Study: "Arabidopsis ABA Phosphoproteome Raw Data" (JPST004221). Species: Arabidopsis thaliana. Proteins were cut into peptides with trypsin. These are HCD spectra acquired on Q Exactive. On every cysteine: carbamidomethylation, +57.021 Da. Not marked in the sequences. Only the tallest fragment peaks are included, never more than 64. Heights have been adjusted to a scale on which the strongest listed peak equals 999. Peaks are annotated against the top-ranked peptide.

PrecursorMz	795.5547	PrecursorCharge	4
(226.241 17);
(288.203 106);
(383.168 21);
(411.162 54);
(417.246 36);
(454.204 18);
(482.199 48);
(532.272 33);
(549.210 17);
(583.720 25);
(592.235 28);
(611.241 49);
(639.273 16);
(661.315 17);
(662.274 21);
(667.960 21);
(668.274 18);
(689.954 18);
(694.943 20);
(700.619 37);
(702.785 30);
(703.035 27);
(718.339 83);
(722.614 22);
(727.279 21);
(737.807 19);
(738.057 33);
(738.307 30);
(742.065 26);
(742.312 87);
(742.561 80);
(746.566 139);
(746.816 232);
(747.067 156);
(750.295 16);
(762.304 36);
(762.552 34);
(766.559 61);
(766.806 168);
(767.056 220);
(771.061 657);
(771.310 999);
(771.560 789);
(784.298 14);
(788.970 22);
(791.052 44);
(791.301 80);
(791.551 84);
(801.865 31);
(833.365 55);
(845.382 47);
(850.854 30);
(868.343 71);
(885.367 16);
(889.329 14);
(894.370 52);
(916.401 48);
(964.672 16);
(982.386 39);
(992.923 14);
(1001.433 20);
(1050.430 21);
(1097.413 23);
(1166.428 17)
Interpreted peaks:
288.20: y(2)
417.25: y(3)
532.27: y(4)
661.32: y(5)
718.34: y(6)
833.37: y(7)
850.85: y(14)^2
894.37: y(15)^2
639.27: y(16)^3
727.28: y(25)^4
411.16: b(4)
482.20: b(5)
611.24: b(6)
868.34: b(9)
982.39: b(10)
1097.41: b(11)
549.21: b(11)^2
722.61: b(20)^3
964.67: b(26)^3
916.40: y(8)-H3PO4
801.87: y(14)-H3PO4^2
845.38: y(15)-H3PO4^2
885.37: y(15)-H2O^2
1050.43: y(18)-H3PO4^2
1166.43: b(12)-H3PO4
583.72: b(12)-H3PO4^2
784.30: b(16)-H3PO4^2
383.17: a(4)
454.20: a(5)
771.06: precursor-H3PO4^4
791.05: precursor-H2O^4
791.30: precursor-NH3^4
771.31: precursor-H3PO4^4 M+1
771.56: precursor-H3PO4^4 M+2
791.55: precursor-NH3^4 M+1
Candidates:
1. SGEHAEGEANDS(+79.97)QSGEKKEDT(+79.97)DGEDEIR: highly likely
Chemical formula: C117H185N37O63P2; Theoretical neutral mass: 3178.1885 Da; Bond coverage: 17 of 27